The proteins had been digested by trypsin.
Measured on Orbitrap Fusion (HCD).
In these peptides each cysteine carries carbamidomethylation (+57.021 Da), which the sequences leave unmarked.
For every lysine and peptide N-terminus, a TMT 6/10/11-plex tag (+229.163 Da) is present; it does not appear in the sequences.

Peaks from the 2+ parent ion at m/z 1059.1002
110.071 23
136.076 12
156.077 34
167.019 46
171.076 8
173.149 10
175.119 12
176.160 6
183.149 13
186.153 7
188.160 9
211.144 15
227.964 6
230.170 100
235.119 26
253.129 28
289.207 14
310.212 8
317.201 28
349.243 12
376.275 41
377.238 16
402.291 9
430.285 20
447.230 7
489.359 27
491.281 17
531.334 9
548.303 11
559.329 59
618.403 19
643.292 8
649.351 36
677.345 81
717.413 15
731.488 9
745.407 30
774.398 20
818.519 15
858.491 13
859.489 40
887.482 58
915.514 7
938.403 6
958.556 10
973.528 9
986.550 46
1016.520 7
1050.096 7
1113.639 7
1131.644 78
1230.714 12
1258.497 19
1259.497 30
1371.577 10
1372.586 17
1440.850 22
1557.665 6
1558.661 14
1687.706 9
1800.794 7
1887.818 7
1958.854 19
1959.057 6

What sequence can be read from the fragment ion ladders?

The precursor sits at m/z 1059.1002 with charge 2+, so the neutral mass is 2116.186 Da.

y ladder from the C-terminus, baseline water + proton = 19.018:
y1 376.275: +357.257 = K(+229.16)
y2 489.359: +113.084 = L/I
y3 618.403: +129.044 = E
y4 731.488: +113.085 = L/I
y5 818.519: +87.031 = S
y? 1131.644: +313.125 = a gap of unknown composition
y? 1230.714: +99.070 = V
y? 1440.850: +210.136 = a gap (could be L/I + P, in either order)
The last y ion falls 676.34 short of MH+, which corresponds to a gap of unknown composition

b ions in order from the N-terminus, measured from a proton (1.007):
b1 377.238: +376.231 = F with the terminal +229.16
b2 491.281: +114.043 = N
b3 548.303: +57.022 = G
b4 677.345: +129.042 = E
b5 774.398: +97.053 = P
b6 887.482: +113.084 = L/I
b7 986.550: +99.068 = V

What the steps support is FNGEPLV<313.125>SLELK; they leave the rest open. Each L may be isoleucine.

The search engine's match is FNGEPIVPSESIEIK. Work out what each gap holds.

- PSE: calculated 313.127, observed 313.125
Calculated mass 2116.182 Da; observed 2116.186 Da.

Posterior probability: 99%
Assignments: y1+ (376.28) | y2+ (489.36) | y3+ (618.40) | y4+ (731.49) | y5+ (818.52) | y8+ (1131.64) | y9+ (1230.71) | y11+ (1440.85) | b1+ (377.24) | b2+ (491.28) | b3+ (548.30) | b4+ (677.35) | b5+ (774.40) | b6+ (887.48) | b7+ (986.55) | y8-H2O+ (1113.64) | a1+ (349.24) | a4+ (649.35) | a6+ (859.49) | a7+ (958.56) | p-H2O++ (1050.10) | internal PIV (310.21) | internal PSESIE (643.29) | intact tag (230.17)